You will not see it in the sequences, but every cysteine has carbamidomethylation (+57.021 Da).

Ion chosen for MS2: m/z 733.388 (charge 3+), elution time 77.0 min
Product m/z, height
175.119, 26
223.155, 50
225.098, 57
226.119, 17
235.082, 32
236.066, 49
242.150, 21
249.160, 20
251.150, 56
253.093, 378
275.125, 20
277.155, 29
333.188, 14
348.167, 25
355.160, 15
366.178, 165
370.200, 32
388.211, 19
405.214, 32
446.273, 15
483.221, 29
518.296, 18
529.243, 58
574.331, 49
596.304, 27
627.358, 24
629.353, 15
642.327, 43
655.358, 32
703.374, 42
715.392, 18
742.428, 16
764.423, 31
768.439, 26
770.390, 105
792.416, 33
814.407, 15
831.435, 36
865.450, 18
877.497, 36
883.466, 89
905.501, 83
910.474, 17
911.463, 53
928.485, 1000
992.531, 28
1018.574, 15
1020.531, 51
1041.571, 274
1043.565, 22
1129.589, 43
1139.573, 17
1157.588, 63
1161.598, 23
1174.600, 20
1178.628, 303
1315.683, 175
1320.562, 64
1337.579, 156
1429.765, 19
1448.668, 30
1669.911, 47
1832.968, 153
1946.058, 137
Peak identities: 175.119 [y1], 223.155 [HL-CO internal], 225.098 [a2], 226.119 [PQ internal], 235.082 [b2-H2O], 242.150 [LQ internal], 249.160 [LY-CO internal], 251.150 [HL internal], 253.093 [b2], 275.125 [HH internal], 277.155 [LY internal], 333.188 [y3], 348.167 [b3-H2O], 355.160 [PQE internal], 366.178 [b3], 388.211 [LHH internal], 405.214 [YLQ internal], 446.273 [y4], 483.221 [PQEQ internal], 518.296 [LYLQ internal], 529.243 [b4], 574.331 [y5], 596.304 [PQEQL internal], 642.327 [b5], 703.374 [y6], 770.390 [b6], 814.407 [y7-NH3], 831.435 [y7], 865.450 [b7-H2O], 883.466 [b7], 910.474 [y8-H2O], 911.463 [y8-NH3], 928.485 [y8], 992.531 [a8], 1020.531 [b8], 1041.571 [y9], 1129.589 [a9], 1139.573 [b9-H2O], 1157.588 [b9], 1161.598 [y10-NH3], 1178.628 [y10], 1315.683 [y11], 1669.911 [y14], 1832.968 [y15], 1946.058 [y16]
Ranked matches:
1. DHLYLQLHHLPQEQLASR (firm, 99%)
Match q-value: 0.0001
Measured neutral mass: 2197.142 Da

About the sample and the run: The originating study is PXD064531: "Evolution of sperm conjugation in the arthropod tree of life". Conditions of this sample: organism: Cuerna striata; material: spermatostyles (pooled from several males); extract: SDS-PAGE gel slice, in-gel tryptic digest; fraction: gel slice 3. Digest: trypsin. Instrument for these spectra: Orbitrap Fusion Lumos.